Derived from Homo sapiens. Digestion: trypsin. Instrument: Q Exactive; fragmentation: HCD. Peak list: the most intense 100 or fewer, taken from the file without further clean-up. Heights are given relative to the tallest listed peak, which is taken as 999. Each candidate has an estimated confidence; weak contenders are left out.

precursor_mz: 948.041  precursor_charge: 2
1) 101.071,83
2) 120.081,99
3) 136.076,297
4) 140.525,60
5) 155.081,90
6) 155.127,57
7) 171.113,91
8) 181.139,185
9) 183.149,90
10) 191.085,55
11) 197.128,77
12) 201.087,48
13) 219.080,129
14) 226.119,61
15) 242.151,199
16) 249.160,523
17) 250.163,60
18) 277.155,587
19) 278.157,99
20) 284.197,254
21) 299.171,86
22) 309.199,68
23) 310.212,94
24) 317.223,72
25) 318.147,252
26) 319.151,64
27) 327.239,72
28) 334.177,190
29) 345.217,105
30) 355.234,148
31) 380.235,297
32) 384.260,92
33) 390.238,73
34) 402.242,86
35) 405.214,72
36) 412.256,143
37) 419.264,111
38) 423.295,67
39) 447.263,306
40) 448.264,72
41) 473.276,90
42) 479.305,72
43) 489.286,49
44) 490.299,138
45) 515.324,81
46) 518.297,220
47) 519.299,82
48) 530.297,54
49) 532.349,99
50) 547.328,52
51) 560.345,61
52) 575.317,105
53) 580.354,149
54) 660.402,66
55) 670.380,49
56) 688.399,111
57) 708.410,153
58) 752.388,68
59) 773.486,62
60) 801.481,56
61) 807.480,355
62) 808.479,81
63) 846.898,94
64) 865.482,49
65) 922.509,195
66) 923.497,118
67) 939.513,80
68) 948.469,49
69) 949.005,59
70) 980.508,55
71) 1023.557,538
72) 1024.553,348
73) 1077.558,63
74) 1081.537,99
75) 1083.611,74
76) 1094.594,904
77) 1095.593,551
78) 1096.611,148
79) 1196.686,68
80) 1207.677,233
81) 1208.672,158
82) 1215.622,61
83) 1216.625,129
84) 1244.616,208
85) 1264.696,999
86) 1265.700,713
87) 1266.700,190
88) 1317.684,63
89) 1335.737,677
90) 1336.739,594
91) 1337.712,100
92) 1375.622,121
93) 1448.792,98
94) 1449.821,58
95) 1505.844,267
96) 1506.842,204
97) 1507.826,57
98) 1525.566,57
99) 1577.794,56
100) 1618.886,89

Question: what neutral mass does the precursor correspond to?
It comes to 1894.067 Da, via (m/z − 1.00728) × 2.

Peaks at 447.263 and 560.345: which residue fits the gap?
The two peaks differ by 113.082; this matches leucine or isoleucine (L/I), residue mass 113.084.

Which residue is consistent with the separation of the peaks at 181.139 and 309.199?
The match is glutamine (Q): gap 128.060, residue mass 128.059.

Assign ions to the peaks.
ion	m/z
y1+ +R[Label:13C(6)]	181.14
y2+ +Q	309.20
y3+ +A	380.24
y4+ +V	479.31
y5+ +T	580.35
y6+ +Q	708.41
y7+ +V	807.48
y8+ +D	922.51
y9+ +T	1023.56
y10+ +A	1094.59
y11+ +L	1207.68
y12+ +G	1264.70
y13+ +A	1335.74
y15+ +GL	1505.84
b2+ +LY	277.16
b3+ +I	390.24
b4+ +G	447.26
b5+ +L	560.35
b7+ +AG	688.40
b8+ +L	801.48
y10-NH3+	1077.56
a2+	249.16
a4+	419.26
a5+	532.35
internal-IG	171.11
internal-GLA	242.15
internal-IGL	284.20
internal-VAQ	299.17
internal-YIG	334.18
internal-IGLA	355.23
imm(Q)	101.07
imm(Y)	136.08
a2+ M+1	250.16
b2+ M+1	278.16
b4+ M+1	448.26
y7+ M+1	808.48
y9+ M+1	1024.55
y10+ M+1	1095.59
y11+ M+1	1208.67
y12+ M+1	1265.70
y12+ M+2	1266.70
y13+ M+1	1336.74
y15+ M+1	1506.84

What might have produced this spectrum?
LYIGLAGLATDVQTVAQR[Label:13C(6)]
Reliability: secure

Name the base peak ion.
The identity of the m/z 1264.696 peak is y12+: the last 12 residues (GLATDVQTVAQR), charge 1+.

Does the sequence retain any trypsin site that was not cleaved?
No.